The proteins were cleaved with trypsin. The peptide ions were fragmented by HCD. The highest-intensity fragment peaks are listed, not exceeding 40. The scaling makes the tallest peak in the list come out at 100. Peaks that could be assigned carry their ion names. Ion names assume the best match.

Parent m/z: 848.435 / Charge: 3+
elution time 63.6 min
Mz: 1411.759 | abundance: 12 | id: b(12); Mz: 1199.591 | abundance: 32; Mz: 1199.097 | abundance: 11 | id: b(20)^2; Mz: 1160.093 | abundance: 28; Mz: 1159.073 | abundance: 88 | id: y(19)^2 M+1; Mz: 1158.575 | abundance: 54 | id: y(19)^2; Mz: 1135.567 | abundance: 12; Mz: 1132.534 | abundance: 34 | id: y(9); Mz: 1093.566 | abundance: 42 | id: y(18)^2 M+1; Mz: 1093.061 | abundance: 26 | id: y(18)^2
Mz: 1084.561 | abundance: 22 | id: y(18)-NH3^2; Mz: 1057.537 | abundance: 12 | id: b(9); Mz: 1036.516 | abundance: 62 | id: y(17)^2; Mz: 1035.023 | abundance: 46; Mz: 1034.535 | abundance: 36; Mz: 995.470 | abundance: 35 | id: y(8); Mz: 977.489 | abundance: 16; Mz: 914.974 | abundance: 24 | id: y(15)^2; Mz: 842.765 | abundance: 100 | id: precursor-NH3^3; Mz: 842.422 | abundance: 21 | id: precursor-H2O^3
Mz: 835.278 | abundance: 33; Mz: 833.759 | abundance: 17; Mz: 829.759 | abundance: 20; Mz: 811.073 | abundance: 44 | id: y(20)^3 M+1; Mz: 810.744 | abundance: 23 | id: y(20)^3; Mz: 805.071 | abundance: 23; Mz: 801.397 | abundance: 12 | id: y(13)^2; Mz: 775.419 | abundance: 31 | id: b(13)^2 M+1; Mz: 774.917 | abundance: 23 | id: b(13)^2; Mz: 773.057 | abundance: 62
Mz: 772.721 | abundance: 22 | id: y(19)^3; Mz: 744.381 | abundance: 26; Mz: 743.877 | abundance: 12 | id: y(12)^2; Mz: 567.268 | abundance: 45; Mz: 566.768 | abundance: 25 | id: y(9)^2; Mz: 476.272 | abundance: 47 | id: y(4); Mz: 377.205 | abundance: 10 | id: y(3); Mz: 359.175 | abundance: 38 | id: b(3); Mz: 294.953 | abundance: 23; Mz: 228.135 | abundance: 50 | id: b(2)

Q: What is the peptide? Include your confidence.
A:
  LNMLNEKVDQLLHFQEDVTEK (confident)